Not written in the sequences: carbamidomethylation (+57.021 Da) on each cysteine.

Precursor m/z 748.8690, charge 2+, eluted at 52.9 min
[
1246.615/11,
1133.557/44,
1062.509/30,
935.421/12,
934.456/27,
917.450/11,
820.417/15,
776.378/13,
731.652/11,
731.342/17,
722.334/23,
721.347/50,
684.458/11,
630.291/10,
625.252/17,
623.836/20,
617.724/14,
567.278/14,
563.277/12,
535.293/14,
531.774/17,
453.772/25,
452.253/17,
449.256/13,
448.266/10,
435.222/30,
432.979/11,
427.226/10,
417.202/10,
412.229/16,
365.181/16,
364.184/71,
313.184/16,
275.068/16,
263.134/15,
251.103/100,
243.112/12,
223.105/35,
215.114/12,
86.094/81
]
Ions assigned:
ion	m/z
y7	721.347
y8	820.417
y9	934.456
y10	1062.509
y11	1133.557
y11^2+	567.278
y12	1246.615
y12^2+	623.836
b2	251.103
b3	364.184
b4	435.222
b5	563.277
b7	776.378
y9-NH3	917.450
a2	223.105
int. IAQ	313.184
int. IAQN	427.226
Imm-L/I	86.094
Leading candidate: SYIAQNVN(+0.98)GTGPFK, probability 0.80

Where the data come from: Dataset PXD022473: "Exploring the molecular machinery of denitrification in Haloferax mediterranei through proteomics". Species of origin: Haloferax mediterranei ATCC 33500. Experimental condition: strain: R-4 (ATCC 33500); material: membrane fraction (detergent micelles); genotype: wild type; treatment: anaerobic with 50 mM nitrate (denitrifying); time: 6 days anaerobic incubation; medium: 20% salt water with 0.5% yeast extract; extract: Triton X-100 solubilised membrane proteins; method: reversed-phase peptide LC, positive ESI QTOF, Auto MS/MS. Digested with trypsin. Fragmented by CID.